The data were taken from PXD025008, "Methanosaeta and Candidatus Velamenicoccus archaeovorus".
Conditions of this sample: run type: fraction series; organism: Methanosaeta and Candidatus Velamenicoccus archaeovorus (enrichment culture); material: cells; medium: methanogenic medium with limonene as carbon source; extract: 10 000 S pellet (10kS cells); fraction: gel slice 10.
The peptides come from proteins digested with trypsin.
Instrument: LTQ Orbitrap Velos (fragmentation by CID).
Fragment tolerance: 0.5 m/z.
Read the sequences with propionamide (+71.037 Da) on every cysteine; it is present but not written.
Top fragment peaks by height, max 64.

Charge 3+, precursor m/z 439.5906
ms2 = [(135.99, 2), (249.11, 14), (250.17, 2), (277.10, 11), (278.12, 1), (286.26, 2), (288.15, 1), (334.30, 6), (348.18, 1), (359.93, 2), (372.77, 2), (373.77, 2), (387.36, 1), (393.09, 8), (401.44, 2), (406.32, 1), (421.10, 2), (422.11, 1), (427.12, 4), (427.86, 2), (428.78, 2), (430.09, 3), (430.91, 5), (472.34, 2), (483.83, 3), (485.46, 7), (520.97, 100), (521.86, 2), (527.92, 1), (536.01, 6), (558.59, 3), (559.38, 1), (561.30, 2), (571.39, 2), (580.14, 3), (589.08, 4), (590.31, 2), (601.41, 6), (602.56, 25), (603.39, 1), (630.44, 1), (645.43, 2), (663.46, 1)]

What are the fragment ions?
{"645.43": "y(5)", "485.46": "y(8)^2+ +VPK", "520.97": "y(9)^2+ +A", "602.56": "y(10)^2+ +Y", "277.10": "b(2) +IY", "393.09": "b(7)-NH3^2+", "249.11": "a(2)", "135.99": "Imm-Y"}

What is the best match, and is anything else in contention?
IYAVPKEDIIR (confident)

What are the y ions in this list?
y5, y8, y9 and y10.

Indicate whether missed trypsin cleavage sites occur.
1, on the C-terminal side of K6.

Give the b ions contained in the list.
b2.